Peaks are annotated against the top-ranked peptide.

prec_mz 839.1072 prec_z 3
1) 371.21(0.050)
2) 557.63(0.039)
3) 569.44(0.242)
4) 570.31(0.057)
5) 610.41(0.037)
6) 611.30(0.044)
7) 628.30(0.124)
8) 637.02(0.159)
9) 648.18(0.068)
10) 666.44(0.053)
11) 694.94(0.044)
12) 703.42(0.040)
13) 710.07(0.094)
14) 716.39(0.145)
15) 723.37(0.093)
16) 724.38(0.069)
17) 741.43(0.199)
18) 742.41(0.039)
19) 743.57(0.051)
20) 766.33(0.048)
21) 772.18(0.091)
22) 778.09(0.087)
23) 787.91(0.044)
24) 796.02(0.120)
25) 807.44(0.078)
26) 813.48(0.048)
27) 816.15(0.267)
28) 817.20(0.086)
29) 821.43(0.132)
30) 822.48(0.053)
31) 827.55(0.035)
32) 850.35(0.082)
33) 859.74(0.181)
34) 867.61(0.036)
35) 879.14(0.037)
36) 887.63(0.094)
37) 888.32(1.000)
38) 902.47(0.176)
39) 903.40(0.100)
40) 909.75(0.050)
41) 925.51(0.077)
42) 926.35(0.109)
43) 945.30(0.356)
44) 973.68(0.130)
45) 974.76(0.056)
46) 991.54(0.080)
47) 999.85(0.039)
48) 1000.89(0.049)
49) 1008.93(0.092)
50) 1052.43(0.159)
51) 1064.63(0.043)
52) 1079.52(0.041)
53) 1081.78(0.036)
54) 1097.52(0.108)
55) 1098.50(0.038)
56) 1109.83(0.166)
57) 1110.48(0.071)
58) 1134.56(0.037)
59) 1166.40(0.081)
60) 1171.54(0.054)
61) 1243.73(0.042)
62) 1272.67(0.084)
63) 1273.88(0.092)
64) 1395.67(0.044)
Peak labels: 821.43 (y6) | 991.54 (y8) | 1272.67 (y11) | 637.02 (y11++) | 816.15 (y15++) | 859.74 (y16++) | 888.32 (y17++) | 1008.93 (y19++) | 1052.43 (y20++) | 1109.83 (y21++) | 1166.40 (y22++) | 778.09 (y22+++) | 628.30 (b6) | 741.43 (b7) | 1243.73 (b13) | 1097.52 (b22++) | 569.44 (y4-H2O) | 610.41 (b6-H2O) | 611.30 (b6-NH3) | 723.37 (b7-H2O) | 867.61 (b9-H2O) | 925.51 (b10-NH3) | 742.41 (b7 isotope) | 822.48 (y6 isotope)
Rank 1: LALDSQLGSGSVDPLAGLAYQHFR
How sure: high
Mods: none
Theoretical neutral mass: 2514.2867 Da
Share of listed intensity explained: 54%
Backbone bonds with an ion: 12 of 23
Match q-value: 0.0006
Protein: Transporter (MXAN_6976, Q1CWY2)
Protein positions: 124-147
Measured neutral mass: 2514.300 Da
Stretches of unproven order: L1-A2, G10-D13, P14-A16, G17-L18, A19-H22, F23-R24

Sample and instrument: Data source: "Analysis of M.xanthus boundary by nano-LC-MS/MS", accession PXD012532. The sample is from Myxococcus xanthus DK 1622. Colony cells at interaction zone scraped from CTT agar, sonicated in PBS, reduced/alkylated, filter desalted, trypsin in-solution digest, ZipTip C18; nano-LC C18 (Reprosil) 120 min gradient, LTQ Orbitrap Velos Pro, DDA top10 CID. The sample: strain: DK1622; material: colony cells from interaction zone; medium: CTT agar (1.5%); pairing: wild type with wild type (non-boundary); genotype: wild type. Cleavage enzyme: trypsin. Instrument = LTQ Orbitrap Velos; fragmentation = CID. The fragment scans are low resolution (about ±0.5 m/z).